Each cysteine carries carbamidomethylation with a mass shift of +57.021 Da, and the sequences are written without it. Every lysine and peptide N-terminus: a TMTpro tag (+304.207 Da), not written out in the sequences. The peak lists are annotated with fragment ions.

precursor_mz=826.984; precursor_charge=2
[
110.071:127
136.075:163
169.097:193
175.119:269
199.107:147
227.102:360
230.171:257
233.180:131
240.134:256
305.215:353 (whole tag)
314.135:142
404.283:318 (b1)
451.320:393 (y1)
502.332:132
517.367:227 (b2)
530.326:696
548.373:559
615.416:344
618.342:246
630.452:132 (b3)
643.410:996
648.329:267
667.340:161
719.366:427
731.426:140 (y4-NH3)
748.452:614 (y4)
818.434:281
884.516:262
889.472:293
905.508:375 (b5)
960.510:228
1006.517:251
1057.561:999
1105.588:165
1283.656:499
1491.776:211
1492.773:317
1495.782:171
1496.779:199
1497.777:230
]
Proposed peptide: VLLCDPEAK, firm, 99%
Calculated monoisotopic mass: 1651.9464 Da
Bonds covered: 5 of 8
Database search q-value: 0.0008
Neutral mass: 1651.953 Da

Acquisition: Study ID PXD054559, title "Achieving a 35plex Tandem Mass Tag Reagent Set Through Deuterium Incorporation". The sample analysed here came from Homo sapiens. The sample: material: cells. The digest was prepared with trypsin. Fragmentation used: HCD.